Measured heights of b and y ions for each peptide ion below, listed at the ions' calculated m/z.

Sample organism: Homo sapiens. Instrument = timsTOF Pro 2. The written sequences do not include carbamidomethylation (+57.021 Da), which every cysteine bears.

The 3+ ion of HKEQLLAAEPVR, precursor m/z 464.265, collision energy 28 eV
274.187	233	y2
318.677	182	b5²⁺
371.240	795	y3
395.204	379	b3
500.283	153	y4
523.262	539	b4
563.317	175	y10²⁺
571.320	780	y5
636.346	219	b5
642.357	999	y6
749.430	335	b6
755.441	248	y7

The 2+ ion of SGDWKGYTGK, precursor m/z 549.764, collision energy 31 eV
204.134	262	y2
260.088	207	b3
305.182	669	y3
446.167	42	b4
468.245	284	y4
525.267	745	y5
574.262	313	b5
631.283	292	b6
653.362	999	y6
794.347	474	b7
839.441	343	y7
895.394	237	b8
952.416	47	b9
954.468	42	y8

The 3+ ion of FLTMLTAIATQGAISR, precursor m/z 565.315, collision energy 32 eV
261.160	91	b2
262.151	76	y2
362.207	394	b3
375.235	477	y3
503.294	999	y5
601.349	76	y12²⁺
631.352	325	y6
732.400	530	y7
778.417	386	b7
803.437	257	y8
916.521	174	y9
987.558	340	y10

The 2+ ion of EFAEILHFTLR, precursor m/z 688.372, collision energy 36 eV
277.118	242	b2
348.155	318	b3
389.251	161	y3
477.198	49	b4
536.319	170	y4
590.282	112	b5
673.378	999	y5
786.462	273	y6
899.546	121	y7
1028.589	99	y8
1099.626	322	y9

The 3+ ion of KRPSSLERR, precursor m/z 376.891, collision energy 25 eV
285.203	999	b2
331.220	406	y2
422.735	169	y7²⁺
460.263	863	y3
469.288	440	b4
500.786	677	y8²⁺
573.347	390	y4
669.404	711	b6
747.411	169	y6

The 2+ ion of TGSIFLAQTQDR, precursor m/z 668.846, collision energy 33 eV
159.076	407	b2
246.108	145	b3
359.193	223	b4
418.204	194	y3
506.261	209	b5
519.252	97	y4
619.345	58	b6
647.311	417	y5
690.382	49	b7
718.348	999	y6
831.432	718	y7
978.500	844	y8
1091.584	179	y9

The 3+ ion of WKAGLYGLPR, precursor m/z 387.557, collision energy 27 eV
315.182	824	b2
442.277	999	y4
443.240	698	b4
605.341	840	y5
719.388	491	b6

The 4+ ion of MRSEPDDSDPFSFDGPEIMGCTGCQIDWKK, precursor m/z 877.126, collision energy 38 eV
461.287	266	y3
489.247	155	y7²⁺
504.223	799	b4
517.198	999	b9²⁺
517.758	733	y8²⁺
565.725	311	b10²⁺
568.282	455	y9²⁺
576.314	233	y4
639.259	266	b11²⁺
676.808	466	y11²⁺
716.303	755	b6
798.870	400	y13²⁺
831.330	155	b7
911.918	611	y15²⁺
940.429	311	y16²⁺
997.942	266	y17²⁺
1033.389	899	b9
1114.992	122	y19²⁺
1135.556	644	y9
1237.053	699	y21²⁺
1294.566	533	y22²⁺
1352.609	111	y11

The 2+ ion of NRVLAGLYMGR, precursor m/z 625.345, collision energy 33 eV
696.350	749	y6
724.446	367	b7
767.387	735	y7
880.471	999	y8
887.510	514	b8
979.539	323	y9
1018.550	367	b9
1075.572	441	b10

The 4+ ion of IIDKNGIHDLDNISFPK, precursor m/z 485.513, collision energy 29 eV
244.166	347	y2
391.234	999	y3
478.266	510	y4
560.311	530	b10²⁺
584.340	785	b5
617.825	520	b11²⁺
641.362	612	b6
735.373	612	y13²⁺

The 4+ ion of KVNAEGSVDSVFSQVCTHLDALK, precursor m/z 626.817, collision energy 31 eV
260.197	82	y2
331.234	188	y3
342.214	352	b3
343.677	999	b7²⁺
413.251	467	b4
446.261	319	y4
479.245	696	y8²⁺
494.241	295	b10²⁺
528.779	622	y9²⁺
542.293	450	b5
559.345	188	y5
592.808	491	y10²⁺
599.315	205	b6
636.324	590	y11²⁺
686.347	720	b7
696.404	319	y6
709.858	573	y12²⁺
759.393	328	y13²⁺
785.415	319	b8
797.452	467	y7
802.909	540	y14²⁺
854.404	82	b16²⁺
860.422	532	y15²⁺
900.442	508	b9
957.482	450	y8
987.474	237	b10
1056.551	410	y9
1086.543	328	b11
1271.641	172	y11
1418.710	311	y12

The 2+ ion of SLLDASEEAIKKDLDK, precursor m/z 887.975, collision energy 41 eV
429.234	131	b4
490.251	701	y4
500.271	630	b5
587.304	999	b6
1029.510	131	b10
1059.604	262	y9
1188.647	178	y10
1275.679	488	y11